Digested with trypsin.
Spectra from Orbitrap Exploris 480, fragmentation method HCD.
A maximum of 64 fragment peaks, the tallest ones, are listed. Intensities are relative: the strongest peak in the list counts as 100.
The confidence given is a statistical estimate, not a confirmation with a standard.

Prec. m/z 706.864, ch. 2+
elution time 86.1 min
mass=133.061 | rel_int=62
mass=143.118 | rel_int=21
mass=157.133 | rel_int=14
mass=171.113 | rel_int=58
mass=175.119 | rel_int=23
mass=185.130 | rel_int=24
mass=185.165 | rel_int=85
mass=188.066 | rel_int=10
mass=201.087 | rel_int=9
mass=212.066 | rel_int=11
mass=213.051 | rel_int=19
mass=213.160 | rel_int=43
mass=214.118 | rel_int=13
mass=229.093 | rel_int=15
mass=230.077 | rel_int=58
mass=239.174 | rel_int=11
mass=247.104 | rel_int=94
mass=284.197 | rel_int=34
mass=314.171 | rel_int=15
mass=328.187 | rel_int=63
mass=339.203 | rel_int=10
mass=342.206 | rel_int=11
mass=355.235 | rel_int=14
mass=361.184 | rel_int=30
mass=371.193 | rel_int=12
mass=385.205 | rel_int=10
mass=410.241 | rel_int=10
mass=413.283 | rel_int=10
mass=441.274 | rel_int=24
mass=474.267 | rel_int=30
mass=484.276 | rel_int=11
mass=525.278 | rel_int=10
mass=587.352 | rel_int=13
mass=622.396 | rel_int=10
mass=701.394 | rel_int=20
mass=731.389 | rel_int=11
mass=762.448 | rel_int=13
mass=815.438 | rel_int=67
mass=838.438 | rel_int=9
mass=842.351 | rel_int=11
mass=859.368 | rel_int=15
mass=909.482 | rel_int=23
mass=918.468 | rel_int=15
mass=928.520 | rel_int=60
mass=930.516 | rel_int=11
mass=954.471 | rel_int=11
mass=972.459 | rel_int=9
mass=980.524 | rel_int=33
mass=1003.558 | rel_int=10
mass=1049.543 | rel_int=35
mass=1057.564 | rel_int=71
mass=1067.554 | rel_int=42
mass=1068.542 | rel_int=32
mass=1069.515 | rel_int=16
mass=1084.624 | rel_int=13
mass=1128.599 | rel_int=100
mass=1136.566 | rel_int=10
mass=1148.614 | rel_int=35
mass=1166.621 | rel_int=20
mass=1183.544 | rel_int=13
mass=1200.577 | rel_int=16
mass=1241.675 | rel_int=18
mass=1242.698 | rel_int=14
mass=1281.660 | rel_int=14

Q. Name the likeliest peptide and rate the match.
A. {"VLDLIAHM(ox)ASVNN": 0.99}

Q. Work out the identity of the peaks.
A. y1 133.061, int. IA-CO 157.133, int. IA 185.130, a2 185.165, b2 213.160, int. VN 214.118, y2-H2O 229.093, y2-NH3 230.077, y2 247.104, b3 328.187, b4 441.274, b10-H2O 2+ 525.278, b7 762.448, y8-NH3 842.351, y8 859.368, b8 909.482, y9 972.459, b9 980.524, b10-CH4SO 1003.558, b10-H2O 1049.543, b10 1067.554, y11-CH4SO 1136.566, b11-H2O 1148.614, b11 1166.621, y11-NH3 1183.544, y11 1200.577
Another precursor seems to contribute: VAIAELNNIIADR, charge 2, m/z 706.40; its peaks: b2 171.113, y1 175.119, b3 284.197, b4 355.235, y3 361.184, y4 474.267, b5 484.276, y5 587.352, y6 701.394, y7 815.438, y8 928.520, y9 1057.564, y10 1128.599